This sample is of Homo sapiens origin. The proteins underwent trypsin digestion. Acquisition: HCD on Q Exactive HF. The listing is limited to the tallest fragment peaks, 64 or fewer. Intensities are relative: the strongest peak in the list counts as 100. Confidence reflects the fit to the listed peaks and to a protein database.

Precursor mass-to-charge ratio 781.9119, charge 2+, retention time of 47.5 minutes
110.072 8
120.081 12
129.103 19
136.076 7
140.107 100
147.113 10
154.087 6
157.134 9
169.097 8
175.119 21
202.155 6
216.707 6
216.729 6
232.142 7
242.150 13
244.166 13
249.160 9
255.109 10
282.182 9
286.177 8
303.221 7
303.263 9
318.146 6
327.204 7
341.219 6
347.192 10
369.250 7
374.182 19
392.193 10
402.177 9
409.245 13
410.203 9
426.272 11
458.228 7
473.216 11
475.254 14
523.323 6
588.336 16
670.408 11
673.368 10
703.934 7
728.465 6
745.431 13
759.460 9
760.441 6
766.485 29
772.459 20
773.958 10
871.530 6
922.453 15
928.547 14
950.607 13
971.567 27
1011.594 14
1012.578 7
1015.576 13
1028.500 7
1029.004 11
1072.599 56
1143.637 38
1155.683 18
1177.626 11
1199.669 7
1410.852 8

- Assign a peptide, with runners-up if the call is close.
  GGTGFAGSGVK(+56.03)LQAEK
Estimated probability: 90%
Also possible: none found

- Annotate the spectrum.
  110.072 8 ?
120.081 12 imm F
129.103 19 y(1)-H2O
136.076 7 ?
140.107 100 ?
147.113 10 y(1)
154.087 6 ?
157.134 9 ?
169.097 8 ?
175.119 21 ?
202.155 6 ?
216.707 6 ?
216.729 6 ?
232.142 7 ?
242.150 13 ?
244.166 13 ?
249.160 9 ?
255.109 10 b(4)-H2O
282.182 9 ?
286.177 8 ?
303.221 7 ?
303.263 9 ?
318.146 6 ?
327.204 7 ?
341.219 6 internal GVK(+56.03)
347.192 10 y(3)
369.250 7 ?
374.182 19 ?
392.193 10 ?
402.177 9 b(5)-H2O
409.245 13 ?
410.203 9 ?
426.272 11 internal K(+56.03)LQ
458.228 7 y(4)-NH3
473.216 11 b(6)-H2O
475.254 14 y(4)
523.323 6 ?
588.336 16 y(5)
670.408 11 ?
673.368 10 ?
703.934 7 ?
728.465 6 ?
745.431 13 ?
759.460 9 ?
760.441 6 ?
766.485 29 ?
772.459 20 y(6)
773.958 10 ?
871.530 6 y(7)
922.453 15 ?
928.547 14 y(8)
950.607 13 ?
971.567 27 ?
1011.594 14 ?
1012.578 7 ?
1015.576 13 y(9)
1028.500 7 ?
1029.004 11 ?
1072.599 56 y(10)
1143.637 38 y(11)
1155.683 18 ?
1177.626 11 ?
1199.669 7 ?
1410.852 8 ?

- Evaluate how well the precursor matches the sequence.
  The theoretical m/z is 781.9123, which gives an error of -0.5 ppm.

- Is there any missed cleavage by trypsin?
  No.

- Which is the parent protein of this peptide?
  Nitric oxide synthase-interacting protein (NOSIP, Q9Y314), residues 279 to 294.